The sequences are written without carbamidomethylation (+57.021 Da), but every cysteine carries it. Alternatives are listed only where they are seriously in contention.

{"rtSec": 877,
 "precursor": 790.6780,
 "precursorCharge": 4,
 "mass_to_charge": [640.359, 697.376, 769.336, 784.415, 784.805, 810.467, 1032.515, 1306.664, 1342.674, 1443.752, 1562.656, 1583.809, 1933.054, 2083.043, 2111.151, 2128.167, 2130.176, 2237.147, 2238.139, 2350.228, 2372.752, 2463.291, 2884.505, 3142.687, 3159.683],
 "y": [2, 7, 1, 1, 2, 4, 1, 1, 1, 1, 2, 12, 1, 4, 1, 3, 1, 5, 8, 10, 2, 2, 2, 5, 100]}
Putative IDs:
1. FKEYVHDIPVYLIVHDNPGLLGSGAHLR (90%)
Mass error: +5.2 ppm | Intensity explained: 84% | Bond coverage: 9 of 27 | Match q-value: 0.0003 | From protein: Glucokinase (glk, P0A6V9) | Species: Escherichia coli | Order not fixed by the main ion series: F1-K2, E3-I8, P9-V14, D16-N17, P18-G19, S23-R28
Assignments: y6 640.359; y7 697.376; y8 810.467; b8 1032.515; y13 1306.664; y14 1443.752; b17 2083.043; y20-NH3 2111.151; y20 2128.167; b19 2237.147; b19 isotope 2238.139; b20 2350.228; b21 2463.291; y26 2884.505; prec 3159.683

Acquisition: The sample is from Escherichia coli. Conditions of this sample: material: affinity-purified GFP-mCherry reporter protein; extract: trypsin and chymotrypsin digest. enzyme=trypsin. Tandem mass spectra were obtained on timsTOF Pro.